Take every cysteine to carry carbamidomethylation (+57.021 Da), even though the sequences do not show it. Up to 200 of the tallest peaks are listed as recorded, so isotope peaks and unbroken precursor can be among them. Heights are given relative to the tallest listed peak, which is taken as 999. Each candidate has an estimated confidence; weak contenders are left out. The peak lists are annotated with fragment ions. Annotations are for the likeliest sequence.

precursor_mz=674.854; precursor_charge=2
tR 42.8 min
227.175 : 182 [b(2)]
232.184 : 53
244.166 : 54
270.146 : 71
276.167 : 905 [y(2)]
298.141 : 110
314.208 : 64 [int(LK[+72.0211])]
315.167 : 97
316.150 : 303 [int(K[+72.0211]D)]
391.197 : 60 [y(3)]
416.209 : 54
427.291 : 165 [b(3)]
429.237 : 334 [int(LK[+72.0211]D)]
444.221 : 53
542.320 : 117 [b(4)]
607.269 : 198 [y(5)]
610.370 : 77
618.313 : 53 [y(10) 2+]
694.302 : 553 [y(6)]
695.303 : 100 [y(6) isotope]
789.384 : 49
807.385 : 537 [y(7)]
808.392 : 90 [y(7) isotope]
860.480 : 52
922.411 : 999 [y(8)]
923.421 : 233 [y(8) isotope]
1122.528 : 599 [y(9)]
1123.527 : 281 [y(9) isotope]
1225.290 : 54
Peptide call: ILK[+72.0211]DLSSEDTR
Est. probability: 0.90
Chemical formula: C56H97N15O23; Matched intensity: 89%; Bonds covered: 8 of 10; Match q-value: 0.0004; Source protein: Cyclic AMP-dependent transcription factor ATF-1 (ATF1, P18846); Observed mass: 1347.693 Da; Residues the ladder does not order: S7-E8, T10-R11

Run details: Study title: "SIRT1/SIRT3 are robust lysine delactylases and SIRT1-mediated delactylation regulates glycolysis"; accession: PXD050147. Biological source: Homo sapiens. Conditions of this sample: strain: HepG2; material: cells; health: hepatoblastoma; genotype: SIRT1 knockout; extract: lysine lactylation peptide enrichment (pan anti-Kla). The digestion used trypsin. For these measurements the instrument was Q Exactive HF and fragmentation was done by HCD.